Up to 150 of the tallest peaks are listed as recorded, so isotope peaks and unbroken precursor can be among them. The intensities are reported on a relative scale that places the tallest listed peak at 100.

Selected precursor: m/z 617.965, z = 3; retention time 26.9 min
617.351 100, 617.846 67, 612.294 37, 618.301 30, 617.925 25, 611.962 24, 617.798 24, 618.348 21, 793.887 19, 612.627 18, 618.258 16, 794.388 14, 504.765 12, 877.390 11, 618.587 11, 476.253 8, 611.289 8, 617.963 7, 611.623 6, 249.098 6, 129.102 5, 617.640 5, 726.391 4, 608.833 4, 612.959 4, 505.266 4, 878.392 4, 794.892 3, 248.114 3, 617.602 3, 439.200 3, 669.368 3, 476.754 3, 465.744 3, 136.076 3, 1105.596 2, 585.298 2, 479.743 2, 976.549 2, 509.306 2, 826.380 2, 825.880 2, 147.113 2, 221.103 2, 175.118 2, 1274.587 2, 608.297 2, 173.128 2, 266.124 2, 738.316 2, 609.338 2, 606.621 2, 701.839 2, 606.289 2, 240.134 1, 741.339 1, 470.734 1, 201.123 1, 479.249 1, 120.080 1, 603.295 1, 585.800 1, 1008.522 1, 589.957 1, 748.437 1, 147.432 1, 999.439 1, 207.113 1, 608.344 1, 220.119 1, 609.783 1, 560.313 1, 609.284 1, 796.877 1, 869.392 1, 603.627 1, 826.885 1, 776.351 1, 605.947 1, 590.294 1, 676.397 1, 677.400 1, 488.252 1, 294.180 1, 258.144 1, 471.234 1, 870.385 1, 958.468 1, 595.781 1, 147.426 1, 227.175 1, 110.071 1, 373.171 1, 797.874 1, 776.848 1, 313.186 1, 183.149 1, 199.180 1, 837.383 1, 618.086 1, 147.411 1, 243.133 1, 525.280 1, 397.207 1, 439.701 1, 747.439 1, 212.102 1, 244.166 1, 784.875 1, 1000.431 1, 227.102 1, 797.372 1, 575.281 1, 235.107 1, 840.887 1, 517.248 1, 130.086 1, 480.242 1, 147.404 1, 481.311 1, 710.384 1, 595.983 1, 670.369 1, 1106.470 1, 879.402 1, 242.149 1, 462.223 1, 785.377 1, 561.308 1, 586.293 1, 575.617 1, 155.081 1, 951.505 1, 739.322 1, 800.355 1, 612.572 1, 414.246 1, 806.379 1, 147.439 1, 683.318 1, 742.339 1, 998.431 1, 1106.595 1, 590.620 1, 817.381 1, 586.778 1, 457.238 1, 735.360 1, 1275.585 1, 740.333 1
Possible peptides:
1. QHPSKPNSVPYC(cam)YFK [0.90]
Backbone bonds with an ion: 7 of 14
Observed mass: 1850.873 Da
Fragment ions: 110.071 imm. H | 120.080 imm. F | 129.102 y1-H2O+ | 130.086 y1-NH3+ | 136.076 imm. Y | 147.113 y1+ | 212.102 int. PN | 248.114 b2-H2O+ | 249.098 b2-NH3+ | 266.124 b2+ | 294.180 y2+ | 313.186 int. PSK | 439.200 y6++ | 439.701 y6++ isotope | 479.249 b9-H2O++ | 479.743 b9-NH3++ | 480.242 b9-NH3++ isotope | 488.252 b9++ | 575.281 y14+++ | 575.617 y14+++ isotope | 611.962 precursor-H2O+++ | 612.294 precursor-NH3+++ | 612.627 precursor-NH3+++ isotope | 612.959 precursor-NH3+++ 2nd isotope | 617.963 precursor+++ | 701.839 y11++ | 784.875 y13-H2O++ | 785.377 y13-H2O++ isotope | 793.887 y13++ | 794.388 y13++ isotope | 794.892 y13++ 2nd isotope | 877.390 y6+ | 878.392 y6+ isotope | 879.402 y6+ 2nd isotope | 958.468 b9-NH3+ | 1274.587 y10+ | 1275.585 y10+ isotope

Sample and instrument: Fragmentation mode: HCD. Source: synthetic peptides.